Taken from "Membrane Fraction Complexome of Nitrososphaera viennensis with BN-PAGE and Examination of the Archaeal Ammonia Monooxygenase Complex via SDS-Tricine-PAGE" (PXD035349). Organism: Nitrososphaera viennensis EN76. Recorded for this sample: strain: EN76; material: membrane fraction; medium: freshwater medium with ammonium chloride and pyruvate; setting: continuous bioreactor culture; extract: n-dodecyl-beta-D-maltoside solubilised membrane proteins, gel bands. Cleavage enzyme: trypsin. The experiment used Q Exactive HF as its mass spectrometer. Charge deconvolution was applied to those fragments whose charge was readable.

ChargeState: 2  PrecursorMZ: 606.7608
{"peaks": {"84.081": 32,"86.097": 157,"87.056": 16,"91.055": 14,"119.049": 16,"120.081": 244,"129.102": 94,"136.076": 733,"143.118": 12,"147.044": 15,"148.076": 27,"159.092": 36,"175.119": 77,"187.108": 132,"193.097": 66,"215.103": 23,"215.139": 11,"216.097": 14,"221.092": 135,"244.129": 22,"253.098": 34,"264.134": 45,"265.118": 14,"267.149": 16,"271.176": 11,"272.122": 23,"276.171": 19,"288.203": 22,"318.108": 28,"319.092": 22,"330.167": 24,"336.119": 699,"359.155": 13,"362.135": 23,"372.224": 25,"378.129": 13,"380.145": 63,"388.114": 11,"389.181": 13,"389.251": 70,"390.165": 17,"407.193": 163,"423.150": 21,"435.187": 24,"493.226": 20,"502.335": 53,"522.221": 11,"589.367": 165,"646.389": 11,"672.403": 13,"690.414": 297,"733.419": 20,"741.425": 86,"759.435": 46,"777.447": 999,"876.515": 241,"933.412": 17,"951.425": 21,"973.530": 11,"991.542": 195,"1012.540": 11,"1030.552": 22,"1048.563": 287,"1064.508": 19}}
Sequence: no reliable match
Precursor neutral mass: 1211.507 Da